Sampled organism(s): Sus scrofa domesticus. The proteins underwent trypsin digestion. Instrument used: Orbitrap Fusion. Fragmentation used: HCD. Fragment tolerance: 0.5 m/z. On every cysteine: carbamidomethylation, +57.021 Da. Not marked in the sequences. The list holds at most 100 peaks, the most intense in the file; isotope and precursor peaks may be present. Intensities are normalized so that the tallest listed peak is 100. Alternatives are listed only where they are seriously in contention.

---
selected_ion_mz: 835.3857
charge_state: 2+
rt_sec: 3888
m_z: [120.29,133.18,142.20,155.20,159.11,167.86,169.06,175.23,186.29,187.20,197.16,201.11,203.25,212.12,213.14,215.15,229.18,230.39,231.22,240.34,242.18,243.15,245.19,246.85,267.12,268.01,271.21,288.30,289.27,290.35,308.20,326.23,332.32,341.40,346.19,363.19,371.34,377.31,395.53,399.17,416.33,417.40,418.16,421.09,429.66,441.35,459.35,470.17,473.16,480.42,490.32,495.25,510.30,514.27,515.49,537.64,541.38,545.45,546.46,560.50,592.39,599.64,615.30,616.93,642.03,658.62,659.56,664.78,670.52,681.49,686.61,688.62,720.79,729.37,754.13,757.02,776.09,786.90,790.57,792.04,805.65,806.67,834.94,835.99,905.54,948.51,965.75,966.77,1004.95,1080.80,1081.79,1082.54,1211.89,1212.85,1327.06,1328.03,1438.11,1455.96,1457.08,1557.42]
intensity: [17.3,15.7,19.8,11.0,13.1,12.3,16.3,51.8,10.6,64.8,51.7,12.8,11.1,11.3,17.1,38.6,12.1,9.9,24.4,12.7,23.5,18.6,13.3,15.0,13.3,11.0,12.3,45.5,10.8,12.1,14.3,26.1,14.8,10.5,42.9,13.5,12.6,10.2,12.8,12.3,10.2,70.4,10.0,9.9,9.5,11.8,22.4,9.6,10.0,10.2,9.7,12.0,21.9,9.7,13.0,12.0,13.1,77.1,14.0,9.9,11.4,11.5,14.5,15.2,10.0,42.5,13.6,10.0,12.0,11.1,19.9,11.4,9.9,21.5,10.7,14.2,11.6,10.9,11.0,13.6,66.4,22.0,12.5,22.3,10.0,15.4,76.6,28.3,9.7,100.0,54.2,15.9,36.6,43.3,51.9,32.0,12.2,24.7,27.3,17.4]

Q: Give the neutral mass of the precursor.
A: 1668.757 Da, where the mass equals 2 times (m/z − 1.00728).

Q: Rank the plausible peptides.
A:
1. ITEDMDCFLQELR	high, 99%

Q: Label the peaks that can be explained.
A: 175.23 is y1, 288.30 is y2, 417.40 is y3, 545.45 is y4, 658.62 is y5, 805.65 is y6, 965.75 is y7, 1080.80 is y8, 1211.89 is y9, 1327.06 is y10, 1455.96 is y11, 215.15 is b2, 459.35 is b4, 197.16 is b2-H2O, 326.23 is b3-H2O, 441.35 is b4-H2O, 187.20 is a2, 120.29 is F immonium, 546.46 is y4 M+1, 659.56 is y5 M+1, 806.67 is y6 M+1, 966.77 is y7 M+1, 1081.79 is y8 M+1, 1328.03 is y10 M+1, 1457.08 is y11 M+1

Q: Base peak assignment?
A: The peak at m/z 1080.80 is the ion y8, which here means the last 8 residues (DCFLQELR), charge 1+.

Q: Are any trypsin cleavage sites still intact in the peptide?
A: There are none.